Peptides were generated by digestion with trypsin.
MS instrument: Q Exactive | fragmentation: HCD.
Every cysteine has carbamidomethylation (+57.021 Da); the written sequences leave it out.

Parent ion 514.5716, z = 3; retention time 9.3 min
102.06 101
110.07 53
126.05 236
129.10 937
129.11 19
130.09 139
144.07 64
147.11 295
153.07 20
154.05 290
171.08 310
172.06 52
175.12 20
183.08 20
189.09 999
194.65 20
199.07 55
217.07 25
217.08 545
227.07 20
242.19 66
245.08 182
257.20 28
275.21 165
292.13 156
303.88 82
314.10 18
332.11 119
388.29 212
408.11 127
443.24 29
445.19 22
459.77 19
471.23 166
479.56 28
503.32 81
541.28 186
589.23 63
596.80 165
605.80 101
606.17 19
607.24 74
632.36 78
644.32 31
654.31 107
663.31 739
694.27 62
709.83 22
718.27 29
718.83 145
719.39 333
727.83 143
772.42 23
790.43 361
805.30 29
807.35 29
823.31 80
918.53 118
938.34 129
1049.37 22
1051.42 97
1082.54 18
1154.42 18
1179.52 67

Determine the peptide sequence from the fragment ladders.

The neutral mass calculated from the precursor m/z 514.5716 and charge 3+ is 1540.693 Da.

From the C-terminus, the y series, with water plus one proton (19.018) as its origin:
y1 147.11: +128.09 = K
y2 275.21: +128.10 = K
y3 388.29: +113.08 = L/I
y4 503.32: +115.03 = D
y5 632.36: +129.04 = E
y6 719.39: +87.03 = S
y7 790.43: +71.04 = A
y8 918.53: +128.10 = K
From the last y ion to the intact peptide (MH+): 623.17 = an unresolved gap

b series, N-terminal end first, starting from the mass of a proton (1.007):
b2 217.08: +216.07 = a gap (could be D + T, or E + S, in either order)
b3 332.11: +115.03 = D
b ion 823.31: +491.20 = an unresolved gap
b ion 1154.42: +331.11 = an unresolved gap
From the final b ion to the whole peptide (MH+ minus water): 369.27 = an unresolved gap

Joining the ladders at b 332.11 and y 918.53: 292.07 = an unresolved gap

Sequence with mass gaps: <gap 216.07>D<gap 292.07>KASEDLKK. L stands for leucine or isoleucine, which have the same mass.

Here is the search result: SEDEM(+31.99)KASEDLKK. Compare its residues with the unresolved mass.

216.07 = SE (calculated 216.075)
292.07 = EM(+31.99) (calculated 292.073)
The whole peptide comes to 1540.693 Da, against 1540.693 measured.

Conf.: probable
Assigned peaks: [(102.06, "imm. E"), (129.10, "y1-H2O"), (130.09, "y1-NH3"), (147.11, "y1"), (189.09, "a2"), (194.65, "y3 2+"), (199.07, "b2-H2O"), (217.08, "b2"), (227.07, "internal ED-H2O"), (242.19, "internal LK"), (245.08, "internal ED"), (257.20, "y2-H2O"), (275.21, "y2"), (292.13, "internal M(+31.99)K"), (314.10, "b3-H2O"), (332.11, "b3"), (388.29, "y3"), (408.11, "internal DEM(+31.99)"), (445.19, "internal SEDL"), (459.77, "y8 2+"), (503.32, "y4"), (541.28, "y9 2+"), (596.80, "y10-H2O 2+"), (605.80, "y10 2+"), (606.17, "b5-H2O"), (632.36, "y5"), (654.31, "y11-H2O 2+"), (663.31, "y11 2+"), (718.83, "y12-H2O 2+"), (719.39, "y6"), (727.83, "y12 2+"), (772.42, "y7-H2O"), (790.43, "y7"), (805.30, "b7-H2O"), (823.31, "b7"), (918.53, "y8"), (1154.42, "b10")]